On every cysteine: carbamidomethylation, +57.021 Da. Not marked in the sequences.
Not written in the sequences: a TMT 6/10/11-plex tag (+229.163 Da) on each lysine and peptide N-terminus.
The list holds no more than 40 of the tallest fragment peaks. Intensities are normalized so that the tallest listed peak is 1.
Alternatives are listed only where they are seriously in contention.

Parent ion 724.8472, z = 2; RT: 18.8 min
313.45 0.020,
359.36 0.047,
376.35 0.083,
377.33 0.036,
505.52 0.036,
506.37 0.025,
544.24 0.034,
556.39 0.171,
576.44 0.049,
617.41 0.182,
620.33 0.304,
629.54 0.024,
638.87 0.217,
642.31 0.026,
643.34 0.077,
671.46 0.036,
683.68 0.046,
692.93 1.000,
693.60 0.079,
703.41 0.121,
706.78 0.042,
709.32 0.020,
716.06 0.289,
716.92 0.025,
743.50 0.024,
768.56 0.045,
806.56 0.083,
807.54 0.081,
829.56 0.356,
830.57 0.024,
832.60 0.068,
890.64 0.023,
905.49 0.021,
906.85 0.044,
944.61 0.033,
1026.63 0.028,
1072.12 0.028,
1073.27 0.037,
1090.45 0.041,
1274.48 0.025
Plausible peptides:
1) M(ox)QDPDEEALR (confidence 0.99)
Mods: oxidation on M1
Chemical formula: C56[13C]4H98N15[15N]O23S
Mass error: -1.2 ppm
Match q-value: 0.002
Source protein: LIM domain-binding protein 3 (Ldb3, Q9JKS4)
Residues: 284-293
Observed mass: 1447.680 Da
Peaks accounted for:
- 359.36: y3
- 505.52: b2
- 617.41: y5
- 620.33: b3
- 716.06: precursor-H2O++
- 829.56: y7
- 830.57: y7 iso1
- 832.60: b5
- 1090.45: b7

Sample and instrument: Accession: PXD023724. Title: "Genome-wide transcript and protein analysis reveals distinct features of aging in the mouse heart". The biological source of the sample is Mus musculus. Digestion of the proteins employed trypsin. Mass spectrometer: Orbitrap Fusion. Fragmentation method: CID. Expect fragment mass errors of up to 0.5 m/z.